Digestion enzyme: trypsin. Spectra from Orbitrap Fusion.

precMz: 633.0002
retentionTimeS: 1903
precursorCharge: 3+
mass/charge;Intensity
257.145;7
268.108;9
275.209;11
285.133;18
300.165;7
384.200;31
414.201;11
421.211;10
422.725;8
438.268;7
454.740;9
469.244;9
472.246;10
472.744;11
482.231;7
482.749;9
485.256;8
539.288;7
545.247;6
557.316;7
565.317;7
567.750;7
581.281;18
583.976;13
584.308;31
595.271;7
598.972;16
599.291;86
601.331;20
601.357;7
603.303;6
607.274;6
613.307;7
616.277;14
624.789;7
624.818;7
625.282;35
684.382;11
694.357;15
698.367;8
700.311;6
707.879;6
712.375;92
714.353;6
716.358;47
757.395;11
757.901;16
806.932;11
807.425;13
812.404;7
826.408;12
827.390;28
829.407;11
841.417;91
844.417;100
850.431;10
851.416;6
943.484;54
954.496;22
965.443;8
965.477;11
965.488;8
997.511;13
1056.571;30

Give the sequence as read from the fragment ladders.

At charge 3+, a precursor m/z of 633.0002 gives a neutral mass of 1895.979 Da.

Starting from water plus a proton (19.018), the y series reads from the C-terminus:
y2 275.209: +256.191 = tentatively K + K
y3 438.268: +163.059 = Y
y4 601.331: +163.063 = Y
y5 716.358: +115.027 = D
y6 844.417: +128.059 = Q
y7 943.484: +99.067 = V
y8 1056.571: +113.087 = L/I
Going from the last y ion to the whole peptide (MH+): 840.42 = a gap, not read here

The b-ion series, read from the N-terminus, with a start of 1.007 (one proton):
b2 285.133: +284.126 = a gap that may be F + H (this step gives no order)
b3 384.200: +99.067 = V
b5 599.291: +215.091 = a gap that may be N + T, or Q + S (this step gives no order)
b6 712.375: +113.084 = L/I
b7 841.417: +129.042 = E
b8 954.496: +113.079 = L/I

Result: [284.126]V[215.091]LELVQDYY[256.191], incomplete where a mass is shown. I and L are not distinguished.

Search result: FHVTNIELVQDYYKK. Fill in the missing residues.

Gap 284.126 -> FH (284.127)
Gap 215.091 -> TN (215.091)
Gap 256.191 -> KK (256.190)
Total: 1895.978 Da calculated, 1895.979 Da from the precursor.

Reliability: 0.99
Marked peaks:
ion	m/z
y2+	275.209
y3+	438.268
y4+	601.331
y5+	716.358
y6+	844.417
y7+	943.484
y7++	472.246
y8+	1056.571
y12++	757.395
y13++	806.932
y14+++	583.976
b2+	285.133
b3+	384.200
b5+	599.291
b6+	712.375
b7+	841.417
b7++	421.211
b8+	954.496
y4-NH3+	584.308
y6-H2O+	826.408
y6-NH3+	827.390
y6-NH3++	414.201
b5-H2O+	581.281
b6-H2O+	694.357
b8-NH3++	469.244
a6+	684.382
y7++ 13C	472.744
y12++ 13C	757.901